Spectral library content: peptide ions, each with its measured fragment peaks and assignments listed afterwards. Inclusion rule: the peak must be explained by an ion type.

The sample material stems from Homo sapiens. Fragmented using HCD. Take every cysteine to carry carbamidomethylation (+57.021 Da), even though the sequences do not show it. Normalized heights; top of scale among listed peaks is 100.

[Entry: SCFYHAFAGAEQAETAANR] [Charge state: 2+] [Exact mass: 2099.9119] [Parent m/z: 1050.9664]
             M/Z    INTENSITY [%]       Annotation
--------------------------------------------------
         110.071               80           imm(H)
         120.081               23           imm(F)
         175.119               19               y1
         181.108               10       int. HA-CO
         209.103               27          int. HA
         248.070               63               b2
         273.134               14       int. YH-CO
         301.130               16          int. YH
         356.172               11         int. HAF
         372.166               15         int. YHA
         395.138               63               b3
         448.198               10         int. FYH
         530.207               10               a4
         532.284               28               y5
         558.201               12               b4
         661.326               11               y6
         667.266               54               a5
         695.260               55               b5
         732.364               13               y7
         738.304               24               a6
         763.363               10        y15-H2O²⁺
         766.299               63               b6
         772.367               19            y15²⁺
         860.422               23               y8
         885.374               10               a7
         913.367               29               b7
         984.404               16               b8
         989.464               15               y9
        1060.502               18              y10
        1117.524               82              y11
        1188.560               97              y12
        1335.628              100              y13
        1406.666               94              y14
        1543.724               29              y15
Probability correct: 99%

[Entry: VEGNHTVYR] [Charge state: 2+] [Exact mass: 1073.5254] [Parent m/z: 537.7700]
             M/Z    INTENSITY [%]       Annotation
--------------------------------------------------
         110.072               14           imm(H)
         175.119               29               y1
         201.124               63               a2
         229.119               52               b2
         329.177               15         y5-H2O²⁺
         338.183               48               y2
         415.205               23         y7-NH3²⁺
         423.715               56             y7²⁺
         437.251               30               y3
         479.231               47         y8-H2O²⁺
         488.237               52             y8²⁺
         528.768               26          p-H2O²⁺
         529.260               33          p-NH3²⁺
         675.359               46               y5
         829.397               19           y7-NH3
         846.422              100               y7
         975.464               28               y8
Probability correct: 99%